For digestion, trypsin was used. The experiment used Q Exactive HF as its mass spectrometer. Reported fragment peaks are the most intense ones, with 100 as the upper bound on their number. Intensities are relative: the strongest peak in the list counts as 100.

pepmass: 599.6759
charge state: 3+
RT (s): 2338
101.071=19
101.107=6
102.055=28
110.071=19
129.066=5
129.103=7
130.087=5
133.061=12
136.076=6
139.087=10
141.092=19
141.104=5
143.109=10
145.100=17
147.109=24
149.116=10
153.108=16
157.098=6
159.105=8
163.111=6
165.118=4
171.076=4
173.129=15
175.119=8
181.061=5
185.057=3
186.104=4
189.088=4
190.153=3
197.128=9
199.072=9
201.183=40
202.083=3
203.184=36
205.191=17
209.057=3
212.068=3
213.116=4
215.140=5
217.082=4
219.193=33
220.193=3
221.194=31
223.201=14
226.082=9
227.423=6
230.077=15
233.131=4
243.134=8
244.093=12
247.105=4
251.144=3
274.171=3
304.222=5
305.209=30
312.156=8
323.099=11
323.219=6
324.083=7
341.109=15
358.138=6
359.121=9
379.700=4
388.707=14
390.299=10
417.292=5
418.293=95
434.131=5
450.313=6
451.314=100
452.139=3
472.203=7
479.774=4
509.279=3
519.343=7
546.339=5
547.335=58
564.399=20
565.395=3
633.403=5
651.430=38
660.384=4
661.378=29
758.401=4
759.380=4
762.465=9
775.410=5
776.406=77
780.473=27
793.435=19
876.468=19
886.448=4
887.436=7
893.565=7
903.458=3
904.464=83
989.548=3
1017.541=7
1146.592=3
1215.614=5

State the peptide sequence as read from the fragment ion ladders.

The precursor has m/z 599.6759 and charge 3+, which gives a neutral mass of 1796.006 Da.

y ladder as read from the C-terminus, with water plus a proton (19.018) as the base:
y1 451.314: +432.296 = K(+304.21)
y2 564.399: +113.085 = L/I
y3 651.430: +87.031 = S
y4 780.473: +129.043 = E
y5 893.565: +113.092 = L/I
Whole peptide (MH+) minus the last y ion: 903.45 = an unassigned stretch

We read the b series from the N-terminus, starting from a proton (1.007):
b1 418.293: +417.286 = L/I with the terminal +304.21
b2 547.335: +129.042 = E
b3 661.378: +114.043 = N
b4 776.406: +115.028 = D
b5 904.464: +128.058 = Q
b6 1017.541: +113.077 = L/I
b7 1146.592: +129.051 = E
Gap from the last b ion to MH+ - H2O: 632.41 = an unassigned stretch

The spectrum is assigned to (itraq8)-LENDQIESLK(itraq8), calculated mass 1796.014 Da. Note that the steps do not separate L from I.

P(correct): 99%
Ion assignments: 101.071 is imm Q; 102.055 is imm E; 189.088 is ES-CO internal; 199.072 is ES-H2O internal; 202.083 is ND-CO internal; 215.140 is IE-CO internal; 217.082 is ES internal; 226.082 is EN-H2O internal; 230.077 is ND internal; 243.134 is IE internal; 244.093 is EN internal; 305.209 is intact tag; 390.299 is a1; 418.293 is b1; 451.314 is y1; 519.343 is a2; 547.335 is b2; 564.399 is y2; 651.430 is y3; 661.378 is b3; 758.401 is b4-H2O; 759.380 is b4-NH3; 762.465 is y4-H2O; 776.406 is b4; 780.473 is y4; 876.468 is a5; 886.448 is b5-H2O; 887.436 is b5-NH3; 893.565 is y5; 904.464 is b5; 989.548 is a6; 1017.541 is b6; 1146.592 is b7; 1215.614 is b8-H2O